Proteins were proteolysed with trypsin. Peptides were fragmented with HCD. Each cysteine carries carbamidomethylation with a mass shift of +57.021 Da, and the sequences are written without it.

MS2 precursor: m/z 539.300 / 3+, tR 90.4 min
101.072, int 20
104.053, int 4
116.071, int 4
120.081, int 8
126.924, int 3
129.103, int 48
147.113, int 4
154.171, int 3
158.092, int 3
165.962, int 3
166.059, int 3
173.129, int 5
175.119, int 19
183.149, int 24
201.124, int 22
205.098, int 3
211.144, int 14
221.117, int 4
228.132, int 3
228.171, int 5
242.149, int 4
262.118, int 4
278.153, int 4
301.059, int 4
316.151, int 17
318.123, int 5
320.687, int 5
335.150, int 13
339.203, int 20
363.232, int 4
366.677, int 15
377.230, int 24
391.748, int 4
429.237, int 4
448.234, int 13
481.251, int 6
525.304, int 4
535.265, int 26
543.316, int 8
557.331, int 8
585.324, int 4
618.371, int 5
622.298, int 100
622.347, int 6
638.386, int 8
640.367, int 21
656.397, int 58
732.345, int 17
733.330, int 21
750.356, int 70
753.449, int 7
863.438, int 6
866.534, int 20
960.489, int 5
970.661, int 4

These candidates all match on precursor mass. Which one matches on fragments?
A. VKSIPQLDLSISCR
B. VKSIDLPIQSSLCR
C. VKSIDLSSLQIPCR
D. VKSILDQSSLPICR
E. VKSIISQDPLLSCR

B, that is, VKSIDLPIQSSLCR.

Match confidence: fairly high
Annotated peaks: 101.07 imm. Q, 158.09 y1-NH3, 173.13 internal-SI-CO, 175.12 y1, 201.12 internal-SI, 211.14 b2-NH3, 228.17 b2, 242.15 internal-IQ, 316.15 internal-SID, 318.12 y2-NH3, 335.15 y2, 339.20 internal-PIQ, 366.68 y6-H2O^2, 377.23 b7^2, 429.24 internal-SIDL, 448.23 y3, 525.30 b5-H2O, 535.27 y4, 543.32 b5, 622.30 y5, 638.39 b6-H2O, 656.40 b6, 732.35 y6-H2O, 733.33 y6-NH3, 750.36 y6, 753.45 b7, 863.44 y7, 866.53 b8, 960.49 y8